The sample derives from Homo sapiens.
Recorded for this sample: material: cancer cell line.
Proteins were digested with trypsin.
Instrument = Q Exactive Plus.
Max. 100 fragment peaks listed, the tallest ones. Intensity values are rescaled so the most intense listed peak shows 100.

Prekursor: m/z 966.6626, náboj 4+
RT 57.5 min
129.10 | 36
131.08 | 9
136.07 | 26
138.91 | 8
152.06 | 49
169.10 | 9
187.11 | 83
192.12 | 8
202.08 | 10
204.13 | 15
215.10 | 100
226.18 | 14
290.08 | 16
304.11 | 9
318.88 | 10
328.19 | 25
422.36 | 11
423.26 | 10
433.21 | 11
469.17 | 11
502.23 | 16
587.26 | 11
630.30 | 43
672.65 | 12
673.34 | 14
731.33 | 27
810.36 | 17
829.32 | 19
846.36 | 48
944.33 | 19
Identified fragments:
* 204.13 = y2
* 433.21 = y4
* 829.32 = y7
* 944.33 = y8
* 215.10 = b2
* 328.19 = b3
* 630.30 = b6
* 129.10 = y1-H2O
* 502.23 = y5-H3PO4
* 731.33 = y7-H3PO4
* 846.36 = y8-H3PO4
* 187.11 = a2
* 304.11 = TSD internal
First choice: DVISNTSDVIGTC[Carbamidomethyl]EAADVAQKVDEDSAEDTQS[Phospho]NDGK
Est. probability: 45%
Runners-up: DVISNTSDVIGTC[Carbamidomethyl]EAADVAQKVDEDSAEDT[Phospho]QSNDGK (confidence 15%)